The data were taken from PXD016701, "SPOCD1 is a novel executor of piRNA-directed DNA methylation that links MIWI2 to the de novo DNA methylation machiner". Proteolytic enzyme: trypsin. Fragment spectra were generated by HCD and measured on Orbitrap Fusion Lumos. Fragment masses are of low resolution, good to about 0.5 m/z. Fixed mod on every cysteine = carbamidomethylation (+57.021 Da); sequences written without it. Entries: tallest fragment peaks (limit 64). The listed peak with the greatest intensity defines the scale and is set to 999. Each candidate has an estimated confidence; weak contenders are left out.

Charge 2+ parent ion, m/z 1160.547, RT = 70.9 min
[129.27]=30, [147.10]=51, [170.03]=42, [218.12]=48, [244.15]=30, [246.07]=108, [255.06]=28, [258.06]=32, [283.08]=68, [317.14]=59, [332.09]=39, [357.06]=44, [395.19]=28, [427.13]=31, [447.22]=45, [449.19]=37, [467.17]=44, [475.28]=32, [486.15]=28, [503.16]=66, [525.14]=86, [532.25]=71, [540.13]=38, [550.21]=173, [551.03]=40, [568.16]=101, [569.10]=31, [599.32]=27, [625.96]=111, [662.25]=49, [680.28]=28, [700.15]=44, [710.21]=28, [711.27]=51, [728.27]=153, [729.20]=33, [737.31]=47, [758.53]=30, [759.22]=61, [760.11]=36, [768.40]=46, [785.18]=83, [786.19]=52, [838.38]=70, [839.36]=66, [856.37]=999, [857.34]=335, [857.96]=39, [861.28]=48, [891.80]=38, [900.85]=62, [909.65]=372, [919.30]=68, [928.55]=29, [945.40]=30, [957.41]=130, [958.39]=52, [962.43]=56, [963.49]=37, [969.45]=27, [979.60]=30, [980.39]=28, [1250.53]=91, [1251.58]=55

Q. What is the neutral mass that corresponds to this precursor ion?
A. By the relation M = (m/z − 1.00728) × 2, M is 2319.079 Da.

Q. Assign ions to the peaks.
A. 147.10 y1, 218.12 a2, 246.07 b2, 258.06 y2-NH3, 317.14 b3, 332.09 y3, 357.06 b4-NH3, 447.22 y4, 486.15 b5-NH3, 503.16 b5, 625.96 y12(2+), 662.25 y6, 710.21 b8-H2O, 711.27 b8-NH3, 728.27 b8, 729.20 b8 13C, 785.18 b9, 786.19 b9 13C, 838.38 y8-H2O, 856.37 y8, 857.34 y8 13C, 909.65 y19(2+), 957.41 y9, 958.39 y9 13C, 969.45 b11, 1250.53 y12, 1251.58 y12 13C

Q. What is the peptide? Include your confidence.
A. {"NMAGEPGAGPSTPPVTPPSQDGQK": 0.99}

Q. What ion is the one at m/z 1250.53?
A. Peak at m/z 1250.53, assigned y12: the last 12 residues (PPVTPPSQDGQK), charge 1+.

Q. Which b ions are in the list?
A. b2, b3, b5, b8, b9 and b11.

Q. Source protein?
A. piRNA-mediated silencing protein C19orf84 homolog (Gm52993, H3BKT1), residues 149 to 172.

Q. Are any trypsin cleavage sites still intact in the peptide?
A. The peptide contains none.